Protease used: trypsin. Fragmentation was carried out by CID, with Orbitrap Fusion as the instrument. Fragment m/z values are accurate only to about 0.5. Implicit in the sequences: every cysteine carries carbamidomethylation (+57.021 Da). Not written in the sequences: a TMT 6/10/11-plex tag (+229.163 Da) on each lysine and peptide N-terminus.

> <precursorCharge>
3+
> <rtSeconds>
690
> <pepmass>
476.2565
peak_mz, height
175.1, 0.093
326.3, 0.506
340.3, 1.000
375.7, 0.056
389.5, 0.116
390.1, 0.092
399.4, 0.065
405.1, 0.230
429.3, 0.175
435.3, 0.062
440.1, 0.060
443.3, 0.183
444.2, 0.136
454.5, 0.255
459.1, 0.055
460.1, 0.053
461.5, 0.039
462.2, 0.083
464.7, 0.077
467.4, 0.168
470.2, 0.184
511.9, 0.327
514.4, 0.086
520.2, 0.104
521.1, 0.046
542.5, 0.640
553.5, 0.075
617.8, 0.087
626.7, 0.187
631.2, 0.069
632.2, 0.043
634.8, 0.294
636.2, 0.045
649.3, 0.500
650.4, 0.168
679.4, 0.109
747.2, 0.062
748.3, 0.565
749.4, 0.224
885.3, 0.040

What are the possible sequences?
* AQIHVEDTER: confident, 99%

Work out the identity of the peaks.
y1 = 175.1; y3 = 405.1; y4 = 520.2; y5 = 649.3; y6 = 748.3; y7 = 885.3; y7^2+ = 443.3; b2 = 429.3; b4 = 679.4; b4^2+ = 340.3; b5^2+ = 389.5; b6^2+ = 454.5; b7^2+ = 511.9; b9^2+ = 626.7; y5-H2O = 631.2; b9-H2O^2+ = 617.8; a3 = 514.4; precursor-H2O^3+ = 470.2; y4 iso1 = 521.1; y5 iso1 = 650.4; y6 iso1 = 749.4